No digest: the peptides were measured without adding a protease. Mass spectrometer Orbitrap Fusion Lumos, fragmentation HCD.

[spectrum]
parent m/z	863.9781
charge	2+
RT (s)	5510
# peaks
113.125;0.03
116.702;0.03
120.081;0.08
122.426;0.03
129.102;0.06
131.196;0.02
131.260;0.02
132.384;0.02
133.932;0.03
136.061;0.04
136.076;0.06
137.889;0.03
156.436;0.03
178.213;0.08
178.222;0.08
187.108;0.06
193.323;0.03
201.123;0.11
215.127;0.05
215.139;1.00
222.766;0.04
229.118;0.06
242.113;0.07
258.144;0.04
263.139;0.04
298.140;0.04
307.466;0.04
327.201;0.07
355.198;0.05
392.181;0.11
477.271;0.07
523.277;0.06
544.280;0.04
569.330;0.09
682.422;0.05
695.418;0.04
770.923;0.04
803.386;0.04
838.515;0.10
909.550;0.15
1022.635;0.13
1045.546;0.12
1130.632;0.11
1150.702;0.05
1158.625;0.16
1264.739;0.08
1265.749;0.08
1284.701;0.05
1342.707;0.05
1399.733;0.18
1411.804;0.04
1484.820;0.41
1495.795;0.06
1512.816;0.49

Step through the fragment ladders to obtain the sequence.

Taking the precursor at m/z 863.9781 with its charge of 2+, we get a neutral mass of 1725.942 Da.

The y series goes from the C-terminus, and its starting value is water plus a proton (19.018):
y2 215.139: +196.121 = a gap that could be P + V
y(n) 569.330: +354.191 = an unread stretch
y(n) 838.515: +269.185 = a gap that could be L/I + R
y(n) 909.550: +71.035 = A
y(n) 1022.635: +113.085 = L/I
y(n) 1150.702: +128.067 = Q
y(n) 1264.739: +114.037 = N
y(n) 1411.804: +147.065 = F
The last y ion falls 315.14 short of MH+, which corresponds to an unread stretch

b series, read from the N-terminus, beginning at a proton (1.007):
b2 229.118: +228.111 = a gap that could be D + L/I, or E + V, or M + P
b(n) 1045.546: +816.428 = an unread stretch
b(n) 1158.625: +113.079 = L/I
b(n) 1342.707: +184.082 = a gap that could be P + S
b(n) 1399.733: +57.026 = G
b(n) 1512.816: +113.083 = L/I
Beyond the last b ion, up to the whole peptide (MH+, less water): 196.12 = a gap that could be P + V

Given the precursor mass, the b ion at 229.118 and the y ion at 1411.804 break bonds that are 87.03 apart: S
Given the precursor mass, the b ion at 1045.546 and the y ion at 838.515 break bonds that are 156.10 apart: R

So far the sequence reads <228.111>SFNQLARL<184.082>GL<196.121>, with masses in place of the unread parts. Each L may be isoleucine.

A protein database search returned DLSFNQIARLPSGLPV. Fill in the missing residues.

DL weighs 228.111, for the gap of 228.111.
PS weighs 184.085, for the gap of 184.082.
PV weighs 196.121, for the gap of 196.121.
The peptide's calculated mass is 1725.941 Da.

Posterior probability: 0.99
Fragment ions: 215.139 -> y2, 569.330 -> y6, 838.515 -> y8, 909.550 -> y9, 1022.635 -> y10, 1150.702 -> y11, 1264.739 -> y12, 1411.804 -> y13, 229.118 -> b2, 1045.546 -> b9, 523.277 -> b9++, 1158.625 -> b10, 1342.707 -> b12, 1399.733 -> b13, 1512.816 -> b14, 298.140 -> b3-H2O, 1495.795 -> b14-NH3, 201.123 -> a2, 1130.632 -> a10, 1484.820 -> a14, 242.113 -> internal PSG, 258.144 -> internal SGL, 355.198 -> internal LPSG, 120.081 -> imm(F), 1265.749 -> y12 13C